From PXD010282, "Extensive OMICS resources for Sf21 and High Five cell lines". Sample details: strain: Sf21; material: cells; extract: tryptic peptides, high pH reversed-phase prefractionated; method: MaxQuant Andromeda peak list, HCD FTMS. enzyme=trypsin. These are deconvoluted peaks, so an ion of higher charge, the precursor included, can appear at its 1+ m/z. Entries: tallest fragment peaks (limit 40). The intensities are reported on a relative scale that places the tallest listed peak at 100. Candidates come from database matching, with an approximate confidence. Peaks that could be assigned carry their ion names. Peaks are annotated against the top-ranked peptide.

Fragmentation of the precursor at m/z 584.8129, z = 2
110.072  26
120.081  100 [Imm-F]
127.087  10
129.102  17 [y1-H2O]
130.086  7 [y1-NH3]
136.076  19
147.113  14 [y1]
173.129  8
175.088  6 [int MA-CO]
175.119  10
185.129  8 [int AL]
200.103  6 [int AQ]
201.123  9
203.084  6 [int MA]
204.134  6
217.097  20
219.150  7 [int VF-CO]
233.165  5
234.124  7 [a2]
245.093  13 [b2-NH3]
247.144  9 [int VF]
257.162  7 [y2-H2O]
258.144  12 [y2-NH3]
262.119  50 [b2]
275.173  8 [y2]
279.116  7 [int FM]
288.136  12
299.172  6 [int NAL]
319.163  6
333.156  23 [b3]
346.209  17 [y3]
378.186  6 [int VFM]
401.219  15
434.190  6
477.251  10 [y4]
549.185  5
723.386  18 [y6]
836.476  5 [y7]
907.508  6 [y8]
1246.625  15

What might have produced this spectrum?
FNALVFMAQK
P(correct): 99%

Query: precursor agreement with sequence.
The calculated m/z equals 584.8128; accordingly, the error equals +0.2 ppm.

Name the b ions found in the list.
b2 and b3.